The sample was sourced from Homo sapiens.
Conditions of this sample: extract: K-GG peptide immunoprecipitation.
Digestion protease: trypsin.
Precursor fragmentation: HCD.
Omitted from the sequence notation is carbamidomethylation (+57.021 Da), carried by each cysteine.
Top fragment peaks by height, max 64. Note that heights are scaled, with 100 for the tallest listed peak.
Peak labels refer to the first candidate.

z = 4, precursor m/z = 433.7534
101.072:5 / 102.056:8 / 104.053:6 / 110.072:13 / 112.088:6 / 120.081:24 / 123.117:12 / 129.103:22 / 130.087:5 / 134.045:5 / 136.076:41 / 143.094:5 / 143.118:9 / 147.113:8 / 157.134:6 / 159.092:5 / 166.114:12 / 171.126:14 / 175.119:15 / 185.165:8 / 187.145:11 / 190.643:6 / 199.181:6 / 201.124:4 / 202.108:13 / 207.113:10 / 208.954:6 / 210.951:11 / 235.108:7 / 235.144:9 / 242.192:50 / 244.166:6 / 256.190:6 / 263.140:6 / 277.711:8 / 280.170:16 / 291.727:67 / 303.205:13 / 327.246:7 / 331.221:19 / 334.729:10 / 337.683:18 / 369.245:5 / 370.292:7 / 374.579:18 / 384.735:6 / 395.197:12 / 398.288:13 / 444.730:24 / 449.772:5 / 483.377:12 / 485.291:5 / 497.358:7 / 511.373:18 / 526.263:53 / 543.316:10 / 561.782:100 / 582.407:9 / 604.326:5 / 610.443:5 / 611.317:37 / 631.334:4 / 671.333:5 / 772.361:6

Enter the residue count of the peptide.
Residues: 14.

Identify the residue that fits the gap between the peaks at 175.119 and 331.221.
The gap is 156.102, which matches arginine (R), residue mass 156.101.

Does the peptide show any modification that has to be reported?
No modification to report.

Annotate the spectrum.
y1 at 175.12, y2 at 331.22, y2^2 at 166.11, y4^2 at 280.17, y5^2 at 337.68, y6^2 at 395.20, y7^2 at 444.73, y8^2 at 526.26, y9^2 at 561.78, y10^2 at 611.32, b3 at 398.29, b4 at 511.37, b4^2 at 256.19, b5 at 610.44, y6-NH3 at 772.36, b3-H2O^2 at 190.64, a3 at 370.29, a4 at 483.38, AY-CO internal at 207.11, AY internal at 235.11, YV-CO internal at 235.14, YV internal at 263.14, immonium R-NH3 at 112.09, immonium Y at 136.08

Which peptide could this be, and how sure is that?
* RKLIVAYVDDLDRR (99%)

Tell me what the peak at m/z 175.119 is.
The ion y1 accounts for m/z 175.119: the last residue (R), charge 1+.